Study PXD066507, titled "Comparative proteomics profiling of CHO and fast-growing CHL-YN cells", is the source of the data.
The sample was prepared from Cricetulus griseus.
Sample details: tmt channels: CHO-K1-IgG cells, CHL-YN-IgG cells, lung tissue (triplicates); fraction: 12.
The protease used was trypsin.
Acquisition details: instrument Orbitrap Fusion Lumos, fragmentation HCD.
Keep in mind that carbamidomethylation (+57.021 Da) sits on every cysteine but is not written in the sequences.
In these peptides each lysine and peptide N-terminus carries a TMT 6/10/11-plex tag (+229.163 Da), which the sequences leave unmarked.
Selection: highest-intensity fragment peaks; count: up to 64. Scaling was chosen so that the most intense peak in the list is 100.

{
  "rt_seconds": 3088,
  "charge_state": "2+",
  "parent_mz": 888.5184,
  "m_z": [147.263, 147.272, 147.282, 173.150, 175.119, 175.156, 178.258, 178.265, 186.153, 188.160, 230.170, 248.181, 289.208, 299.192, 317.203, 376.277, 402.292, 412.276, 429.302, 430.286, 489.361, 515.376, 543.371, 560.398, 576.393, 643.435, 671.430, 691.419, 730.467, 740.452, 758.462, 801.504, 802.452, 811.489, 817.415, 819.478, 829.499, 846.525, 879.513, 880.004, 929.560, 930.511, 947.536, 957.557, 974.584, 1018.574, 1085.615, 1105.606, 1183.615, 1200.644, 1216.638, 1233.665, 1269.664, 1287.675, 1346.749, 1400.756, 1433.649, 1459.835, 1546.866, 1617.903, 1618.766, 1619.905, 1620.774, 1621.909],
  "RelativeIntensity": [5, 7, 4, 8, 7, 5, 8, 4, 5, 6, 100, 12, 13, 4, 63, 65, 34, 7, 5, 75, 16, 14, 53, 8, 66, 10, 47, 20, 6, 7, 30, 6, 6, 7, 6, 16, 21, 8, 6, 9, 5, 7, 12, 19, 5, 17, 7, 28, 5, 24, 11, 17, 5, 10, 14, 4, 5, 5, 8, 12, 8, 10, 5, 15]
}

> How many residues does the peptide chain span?
12 residues long.

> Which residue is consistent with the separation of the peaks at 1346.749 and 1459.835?
It works out to 113.086, which fits leucine or isoleucine (L/I) (residue mass 113.084).

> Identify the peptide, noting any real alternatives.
{"SIIQSAQQDSIK": "near certain, 99%"}

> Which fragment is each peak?
230.170,whole tag
289.208,a1
317.203,b1
376.277,y1
402.292,a2
412.276,b2-H2O
430.286,b2
489.361,y2
515.376,a3
543.371,b3
576.393,y3
643.435,a4
671.430,b4
691.419,y4
730.467,a5
740.452,b5-H2O
758.462,b5
801.504,a6
802.452,y5-NH3
811.489,b6-H2O
819.478,y5
829.499,b6
879.513,p-H2O++
880.004,p-NH3++
929.560,a7
930.511,y6-NH3
947.536,y6
957.557,b7
1018.574,y7
1085.615,b8
1105.606,y8
1183.615,b9-NH3
1200.644,b9
1216.638,y9-NH3
1233.665,y9
1269.664,b10-H2O
1287.675,b10
1346.749,y10
1400.756,b11
1459.835,y11

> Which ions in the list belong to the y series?
y1, y2, y3, y4, y5, y6, y7, y8, y9, y10 and y11.